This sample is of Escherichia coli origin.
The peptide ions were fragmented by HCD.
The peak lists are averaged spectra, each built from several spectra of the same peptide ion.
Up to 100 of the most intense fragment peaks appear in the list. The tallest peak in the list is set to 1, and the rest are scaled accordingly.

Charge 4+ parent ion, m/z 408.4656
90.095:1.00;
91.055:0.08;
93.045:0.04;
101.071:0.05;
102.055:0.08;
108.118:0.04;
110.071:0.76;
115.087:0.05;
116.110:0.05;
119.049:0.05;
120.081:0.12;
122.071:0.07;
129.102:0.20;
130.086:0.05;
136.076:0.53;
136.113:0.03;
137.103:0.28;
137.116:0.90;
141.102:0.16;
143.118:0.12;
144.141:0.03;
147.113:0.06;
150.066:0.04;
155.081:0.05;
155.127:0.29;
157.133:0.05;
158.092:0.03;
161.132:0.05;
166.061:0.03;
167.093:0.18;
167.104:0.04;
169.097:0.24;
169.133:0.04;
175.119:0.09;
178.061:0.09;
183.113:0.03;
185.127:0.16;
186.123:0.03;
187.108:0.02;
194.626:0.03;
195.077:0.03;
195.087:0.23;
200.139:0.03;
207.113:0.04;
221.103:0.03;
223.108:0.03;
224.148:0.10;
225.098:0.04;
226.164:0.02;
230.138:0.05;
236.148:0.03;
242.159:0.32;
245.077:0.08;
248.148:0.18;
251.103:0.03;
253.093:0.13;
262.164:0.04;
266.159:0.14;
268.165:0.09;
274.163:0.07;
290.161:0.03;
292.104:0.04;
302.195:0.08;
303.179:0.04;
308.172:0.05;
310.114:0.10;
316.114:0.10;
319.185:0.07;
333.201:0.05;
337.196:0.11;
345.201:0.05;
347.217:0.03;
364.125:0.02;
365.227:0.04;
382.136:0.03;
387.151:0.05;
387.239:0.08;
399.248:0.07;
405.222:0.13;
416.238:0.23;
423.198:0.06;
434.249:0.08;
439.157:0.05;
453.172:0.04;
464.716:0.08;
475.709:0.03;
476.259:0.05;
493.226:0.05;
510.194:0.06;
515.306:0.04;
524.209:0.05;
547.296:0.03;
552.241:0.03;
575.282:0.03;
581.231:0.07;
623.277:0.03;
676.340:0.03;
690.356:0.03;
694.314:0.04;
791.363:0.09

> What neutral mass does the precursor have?
Taking the proton mass 1.00728 off the m/z and then multiplying by 4 gives 1629.833 Da.

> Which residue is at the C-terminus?
K, lysine.

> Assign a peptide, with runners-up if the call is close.
EK(+8)PAVLGHDEAAYSK(+8)
How sure: 99%
Other candidates: nothing close

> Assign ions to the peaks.
mz,ion
102.055,a1
110.071,immonium H
136.076,immonium Y
137.116,y1-H2O
155.127,y1
224.148,y2-H2O
242.159,y2
248.148,b2-H2O
266.159,b2
268.165,internal PAV
308.172,internal LGH
310.114,internal GHD
316.114,internal DEA
345.201,b3-H2O
364.125,internal HDE-H2O
382.136,internal HDE
387.151,internal DEAA
405.222,y3
416.238,b4-H2O
423.198,internal LGHD
434.249,b4
439.157,internal GHDE
453.172,internal HDEA
464.716,y8²⁺
476.259,y4
493.226,y9²⁺
515.306,b5-H2O
547.296,y5
676.340,y6
791.363,y7

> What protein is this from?
Peptidoglycan-associated lipoprotein (pal, P0A912), residues 151 to 165.